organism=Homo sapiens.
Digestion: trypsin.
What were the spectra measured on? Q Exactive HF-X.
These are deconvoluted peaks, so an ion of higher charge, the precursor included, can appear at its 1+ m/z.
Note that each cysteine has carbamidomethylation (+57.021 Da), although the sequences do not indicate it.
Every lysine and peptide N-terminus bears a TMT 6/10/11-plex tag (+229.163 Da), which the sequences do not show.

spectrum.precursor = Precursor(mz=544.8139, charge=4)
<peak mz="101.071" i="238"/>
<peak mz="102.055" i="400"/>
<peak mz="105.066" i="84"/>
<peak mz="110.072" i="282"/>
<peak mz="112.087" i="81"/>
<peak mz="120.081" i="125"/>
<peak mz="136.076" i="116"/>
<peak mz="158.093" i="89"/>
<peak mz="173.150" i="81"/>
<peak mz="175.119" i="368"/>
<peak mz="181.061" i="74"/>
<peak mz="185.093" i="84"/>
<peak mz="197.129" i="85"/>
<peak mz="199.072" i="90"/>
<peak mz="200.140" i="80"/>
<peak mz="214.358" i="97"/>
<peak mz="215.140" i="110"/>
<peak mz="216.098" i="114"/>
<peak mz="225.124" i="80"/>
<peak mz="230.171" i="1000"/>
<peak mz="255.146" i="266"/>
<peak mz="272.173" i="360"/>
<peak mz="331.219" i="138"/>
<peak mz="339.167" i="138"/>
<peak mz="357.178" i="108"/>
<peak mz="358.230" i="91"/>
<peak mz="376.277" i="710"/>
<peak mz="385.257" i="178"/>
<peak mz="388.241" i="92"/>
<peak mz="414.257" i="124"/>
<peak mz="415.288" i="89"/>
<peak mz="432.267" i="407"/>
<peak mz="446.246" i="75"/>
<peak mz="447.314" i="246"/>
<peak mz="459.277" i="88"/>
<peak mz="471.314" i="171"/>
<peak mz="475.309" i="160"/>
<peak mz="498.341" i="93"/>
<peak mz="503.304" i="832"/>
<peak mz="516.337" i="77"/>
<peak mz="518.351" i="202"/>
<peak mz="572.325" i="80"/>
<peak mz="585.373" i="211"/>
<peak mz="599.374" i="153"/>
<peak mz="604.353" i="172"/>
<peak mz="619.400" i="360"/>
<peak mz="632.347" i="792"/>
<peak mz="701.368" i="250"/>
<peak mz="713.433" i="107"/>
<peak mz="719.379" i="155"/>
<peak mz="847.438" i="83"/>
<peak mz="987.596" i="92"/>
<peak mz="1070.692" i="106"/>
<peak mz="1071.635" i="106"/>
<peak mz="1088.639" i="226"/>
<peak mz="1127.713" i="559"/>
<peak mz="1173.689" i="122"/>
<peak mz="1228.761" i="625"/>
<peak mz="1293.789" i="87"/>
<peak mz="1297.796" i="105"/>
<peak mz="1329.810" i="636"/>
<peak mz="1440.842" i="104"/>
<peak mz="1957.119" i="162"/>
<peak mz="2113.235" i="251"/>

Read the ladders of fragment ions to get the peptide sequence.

Precursor record: m/z 544.8139 | charge 4+ | neutral mass 2175.226 Da.

y series from the C-terminal end, starting value H2O + H+ (19.018):
y1 175.119: +156.101 = R
y2 272.173: +97.054 = P
y3 385.257: +113.084 = L/I
y4 498.341: +113.084 = L/I
y5 585.373: +87.032 = S
y6 713.433: +128.060 = Q
y7 1070.692: +357.259 = K(+229.16)
y8 1127.713: +57.021 = G
y9 1228.761: +101.048 = T
y10 1329.810: +101.049 = T
What remains between the final y ion and the whole peptide (MH+)? 846.42 = residues not identified by this step

b series, read from the N-terminus, beginning at a proton (1.007):
b1 331.219: +330.212 = T with the terminal +229.16
b2 432.267: +101.048 = T
b3 503.304: +71.037 = A
b4 632.347: +129.043 = E
b5 719.379: +87.032 = S
b6 847.438: +128.059 = Q

The peptide comes out as TTAESQTTGKQSLIPR, calculated mass 2175.226 Da. Note that the steps do not separate L from I.

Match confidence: almost certain
Annotation: 175.119 y1 | 272.173 y2 | 385.257 y3 | 498.341 y4 | 585.373 y5 | 713.433 y6 | 1070.692 y7 | 1127.713 y8 | 1228.761 y9 | 1329.810 y10 | 331.219 b1 | 432.267 b2 | 503.304 b3 | 632.347 b4 | 719.379 b5 | 847.438 b6 | 158.093 y1-NH3 | 255.146 y2-NH3 | 1440.842 y11-NH3 | 414.257 b2-H2O | 701.368 b5-H2O | 475.309 a3 | 604.353 a4 | 216.098 SQ internal | 415.288 GK internal | 516.337 TGK internal | 101.071 immonium Q | 102.055 immonium E | 112.087 immonium R-NH3 | 230.171 tag ion